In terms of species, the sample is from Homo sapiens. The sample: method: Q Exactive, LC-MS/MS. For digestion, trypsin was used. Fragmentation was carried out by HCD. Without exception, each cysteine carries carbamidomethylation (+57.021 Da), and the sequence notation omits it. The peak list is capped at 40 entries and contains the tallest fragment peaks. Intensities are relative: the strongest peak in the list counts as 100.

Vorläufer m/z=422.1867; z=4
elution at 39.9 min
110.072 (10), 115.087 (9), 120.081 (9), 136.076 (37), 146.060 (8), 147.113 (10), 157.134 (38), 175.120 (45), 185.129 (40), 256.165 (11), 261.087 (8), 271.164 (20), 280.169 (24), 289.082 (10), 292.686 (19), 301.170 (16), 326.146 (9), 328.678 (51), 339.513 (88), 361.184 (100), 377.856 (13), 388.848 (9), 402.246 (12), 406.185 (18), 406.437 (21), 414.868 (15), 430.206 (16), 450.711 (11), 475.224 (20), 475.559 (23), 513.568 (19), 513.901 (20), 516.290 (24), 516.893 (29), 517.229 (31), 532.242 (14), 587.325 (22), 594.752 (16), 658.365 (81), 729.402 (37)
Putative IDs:
- M(+15.99)DYEDDRLRDGER (very high, 98%)
Modified residues: oxidation on M1; Precursor error: +3.9 ppm; Explained intensity: 42%; Backbone bonds with an ion: 7 of 12; Protein: Matrin-3 (MATR3, P43243); Residues: 217-229; Organism: Homo sapiens; Residues whose order the peaks leave open: Y3-E4, R7-D10, G11-E12
Peak annotations:
ion	m/z
y3	361.184
y8 3+	339.513
y1	175.120
imm. Y	136.076
y11 3+ M+1	475.559
prec-CH4SO 4+ M+1	406.437
y11 3+	475.224
y12 3+ M+1	513.901
y12 3+	513.568
prec-CH4SO 4+	406.185
y7 3+	301.170
y9 3+	377.856